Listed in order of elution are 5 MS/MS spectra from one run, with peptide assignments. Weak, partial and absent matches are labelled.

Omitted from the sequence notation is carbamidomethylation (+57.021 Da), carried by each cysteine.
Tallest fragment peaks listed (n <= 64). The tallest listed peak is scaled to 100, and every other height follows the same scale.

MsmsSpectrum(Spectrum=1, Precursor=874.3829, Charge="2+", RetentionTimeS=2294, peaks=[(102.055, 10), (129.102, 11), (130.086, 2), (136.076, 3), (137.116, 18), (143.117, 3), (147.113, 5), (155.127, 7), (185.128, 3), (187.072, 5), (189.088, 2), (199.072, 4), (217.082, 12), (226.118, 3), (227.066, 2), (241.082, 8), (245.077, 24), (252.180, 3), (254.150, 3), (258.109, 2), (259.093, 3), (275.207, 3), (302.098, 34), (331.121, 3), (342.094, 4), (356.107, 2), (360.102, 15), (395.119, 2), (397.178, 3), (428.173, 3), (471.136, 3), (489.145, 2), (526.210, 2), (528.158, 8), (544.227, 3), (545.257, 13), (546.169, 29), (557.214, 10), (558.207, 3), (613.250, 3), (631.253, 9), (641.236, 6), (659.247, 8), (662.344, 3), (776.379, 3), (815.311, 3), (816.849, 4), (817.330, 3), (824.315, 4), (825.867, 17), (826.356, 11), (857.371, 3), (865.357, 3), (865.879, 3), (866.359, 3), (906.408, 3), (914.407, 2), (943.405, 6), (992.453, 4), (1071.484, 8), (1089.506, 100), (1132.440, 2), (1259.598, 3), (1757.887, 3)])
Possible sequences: {"DEDEGIPSENEEEKK": 0.99}
Molecular formula: C70H110N18O34
Ions assigned: imm. E (102.055) | y1-H2O+ (129.102) | y1-NH3+ (130.086) | y1+ (147.113) | internal EG (187.072) | a2+ (217.082) | b2-H2O+ (227.066) | internal EE-H2O (241.082) | b2+ (245.077) | internal EE (259.093) | y2+ (275.207) | internal DEG (302.098) | b3-H2O+ (342.094) | b3+ (360.102) | b4-H2O+ (471.136) | b4+ (489.145) | b5-H2O+ (528.158) | y9++ (545.257) | b5+ (546.169) | a6+ (631.253) | b6-H2O+ (641.236) | b6+ (659.247) | y5+ (662.344) | y6+ (776.379) | y8+ (992.453) | y9-H2O+ (1071.484) | y9+ (1089.506) | y11+ (1259.598)

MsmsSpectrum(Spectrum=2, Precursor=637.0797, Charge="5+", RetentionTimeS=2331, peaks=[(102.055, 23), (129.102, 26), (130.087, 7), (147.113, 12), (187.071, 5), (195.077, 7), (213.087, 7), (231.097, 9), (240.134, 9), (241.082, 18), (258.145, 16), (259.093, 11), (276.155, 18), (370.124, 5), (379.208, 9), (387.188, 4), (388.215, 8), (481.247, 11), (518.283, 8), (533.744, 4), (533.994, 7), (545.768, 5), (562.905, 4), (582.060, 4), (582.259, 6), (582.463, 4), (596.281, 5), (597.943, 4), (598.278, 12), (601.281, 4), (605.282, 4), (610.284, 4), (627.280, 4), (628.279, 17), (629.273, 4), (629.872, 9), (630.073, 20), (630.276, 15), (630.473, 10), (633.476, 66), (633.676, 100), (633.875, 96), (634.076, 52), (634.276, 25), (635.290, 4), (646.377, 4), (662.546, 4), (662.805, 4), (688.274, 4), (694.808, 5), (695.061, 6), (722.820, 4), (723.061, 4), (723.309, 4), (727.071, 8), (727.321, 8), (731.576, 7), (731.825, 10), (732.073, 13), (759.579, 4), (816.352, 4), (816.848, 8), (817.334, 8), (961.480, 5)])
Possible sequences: {"EEEEEKEEEKDKGDEEEEGEEKLEEK": 0.90}
Molecular formula: C128H201N31O63
Ions assigned: a1+ (102.055) | y1-H2O+ (129.102) | y1-NH3+ (130.087) | y1+ (147.113) | internal EG (187.071) | a2+ (231.097) | b2-H2O+ (241.082) | y2-H2O+ (258.145) | b2+ (259.093) | y2+ (276.155) | b3-H2O+ (370.124) | y6-H2O++ (379.208) | y3-H2O+ (387.188) | y6++ (388.215) | y8++ (481.247) | y4+ (518.283) | y9++ (545.768) | y10-H2O++ (601.281) | y10++ (610.284) | parent-H2O^5 (633.476) | parent-NH3^5 (633.676) | parent-NH3^5 isotope (633.875) | parent-NH3^5 2nd isotope (634.076) | parent-NH3^5 3rd isotope (634.276) | y5+ (646.377) | y14-H2O++ (816.352) | y14-NH3++ (816.848) | y8+ (961.480)

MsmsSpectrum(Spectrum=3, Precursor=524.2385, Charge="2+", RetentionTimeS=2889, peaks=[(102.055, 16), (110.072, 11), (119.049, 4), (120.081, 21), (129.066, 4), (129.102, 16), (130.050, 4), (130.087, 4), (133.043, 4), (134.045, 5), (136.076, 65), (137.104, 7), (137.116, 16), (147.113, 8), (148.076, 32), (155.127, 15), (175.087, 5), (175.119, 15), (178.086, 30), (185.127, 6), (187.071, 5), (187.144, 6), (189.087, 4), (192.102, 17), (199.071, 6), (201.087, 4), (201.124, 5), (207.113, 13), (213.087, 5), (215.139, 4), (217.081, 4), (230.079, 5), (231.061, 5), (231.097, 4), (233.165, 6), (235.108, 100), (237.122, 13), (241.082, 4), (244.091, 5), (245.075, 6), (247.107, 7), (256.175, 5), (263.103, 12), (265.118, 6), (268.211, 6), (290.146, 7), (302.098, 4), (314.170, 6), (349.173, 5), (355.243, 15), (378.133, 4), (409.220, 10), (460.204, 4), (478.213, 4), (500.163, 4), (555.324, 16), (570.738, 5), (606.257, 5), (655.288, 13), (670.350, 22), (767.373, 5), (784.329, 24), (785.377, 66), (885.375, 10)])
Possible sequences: {"YVNDFFN(+0.98)K": 0.20, "YVN(+0.98)DFFNK": 0.20}
Ions assigned (top candidate): imm. F (120.081) | y1-H2O+ (129.102) | y1-NH3+ (130.087) | imm. Y (136.076) | y1+ (147.113)

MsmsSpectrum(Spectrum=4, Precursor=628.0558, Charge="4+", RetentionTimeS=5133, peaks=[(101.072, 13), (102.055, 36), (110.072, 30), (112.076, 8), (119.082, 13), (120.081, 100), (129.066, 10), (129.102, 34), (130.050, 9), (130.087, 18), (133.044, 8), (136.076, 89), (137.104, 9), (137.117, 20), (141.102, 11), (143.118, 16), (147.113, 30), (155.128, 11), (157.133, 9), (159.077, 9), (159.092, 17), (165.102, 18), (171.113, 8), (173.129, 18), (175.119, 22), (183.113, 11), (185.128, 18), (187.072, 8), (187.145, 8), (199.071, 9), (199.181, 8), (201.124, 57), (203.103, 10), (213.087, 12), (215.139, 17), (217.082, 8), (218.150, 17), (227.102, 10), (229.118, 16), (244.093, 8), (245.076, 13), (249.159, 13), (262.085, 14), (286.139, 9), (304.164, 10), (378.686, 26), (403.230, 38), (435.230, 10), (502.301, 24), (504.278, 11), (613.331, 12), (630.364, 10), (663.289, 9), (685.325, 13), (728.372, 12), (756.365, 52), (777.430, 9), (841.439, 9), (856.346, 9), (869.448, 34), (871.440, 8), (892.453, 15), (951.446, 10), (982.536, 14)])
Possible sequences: {"TSRPENAIIYNN(+0.98)NEDFQVGQAK": 0.35, "TSRPENAIIYN(+0.98)NNEDFQVGQAK": 0.35, "TSRPENAIIYNNN(+0.98)EDFQVGQAK": 0.25}
Ions assigned (top candidate): imm. Q (101.072) | imm. E (102.055) | imm. F (120.081) | y1-H2O+ (129.102) | y1-NH3+ (130.087) | imm. Y (136.076) | y1+ (147.113) | internal AI-CO (157.133) | internal AI (185.128) | y2-NH3+ (201.124) | internal ED-CO (217.082) | y2+ (218.150) | internal PE (227.102) | internal EN (244.093) | internal ED (245.076) | b7++ (378.686) | y4+ (403.230) | b8++ (435.230) | y5+ (502.301) | y6-NH3+ (613.331) | y6+ (630.364) | b6+ (685.325) | a7+ (728.372) | b7+ (756.365) | y7+ (777.430) | b8+ (869.448) | y8+ (892.453) | b9+ (982.536)

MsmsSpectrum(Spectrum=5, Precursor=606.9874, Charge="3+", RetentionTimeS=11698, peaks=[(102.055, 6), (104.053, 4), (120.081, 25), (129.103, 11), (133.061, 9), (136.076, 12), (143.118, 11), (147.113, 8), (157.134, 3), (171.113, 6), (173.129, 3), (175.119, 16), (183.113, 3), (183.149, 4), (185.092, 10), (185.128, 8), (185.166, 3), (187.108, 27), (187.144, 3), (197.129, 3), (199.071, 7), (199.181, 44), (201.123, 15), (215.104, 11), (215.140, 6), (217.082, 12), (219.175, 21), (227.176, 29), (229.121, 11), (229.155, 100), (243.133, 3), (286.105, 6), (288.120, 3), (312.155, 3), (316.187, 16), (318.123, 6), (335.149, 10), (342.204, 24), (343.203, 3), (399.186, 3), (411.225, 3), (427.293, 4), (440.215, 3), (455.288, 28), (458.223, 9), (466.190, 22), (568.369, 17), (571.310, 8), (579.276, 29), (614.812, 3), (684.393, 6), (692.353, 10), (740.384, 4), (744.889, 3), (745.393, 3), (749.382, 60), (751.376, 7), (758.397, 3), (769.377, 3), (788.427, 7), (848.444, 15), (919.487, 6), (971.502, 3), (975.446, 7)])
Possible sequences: {"IIDTAGLSEAVGLLMCR": 0.99}
Molecular formula: C77H135N21O25S2
Ions assigned: imm. E (102.055) | imm. M (104.053) | y1+ (175.119) | a2+ (199.181) | b2+ (227.176) | internal DTA (288.120) | y2-NH3+ (318.123) | y2+ (335.149) | b3+ (342.204) | y3+ (466.190) | b6+ (571.310) | y4+ (579.276) | b7+ (684.393) | y5+ (692.353) | y6+ (749.382) | y7+ (848.444) | y8+ (919.487) | b10+ (971.502)

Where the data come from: Taxon: Homo sapiens. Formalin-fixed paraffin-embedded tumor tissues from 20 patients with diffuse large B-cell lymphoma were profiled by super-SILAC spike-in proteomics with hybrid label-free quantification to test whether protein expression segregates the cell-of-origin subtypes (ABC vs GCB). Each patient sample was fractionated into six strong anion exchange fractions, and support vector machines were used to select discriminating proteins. Sample details: material: formalin-fixed paraffin-embedded tumor tissue; clinical group: diffuse large B-cell lymphoma; mixed: patient tumor and super-SILAC cell line standard; extract: tryptic peptides, strong anion exchange fractionation. The proteins underwent trypsin digestion. The method of fragmentation was HCD.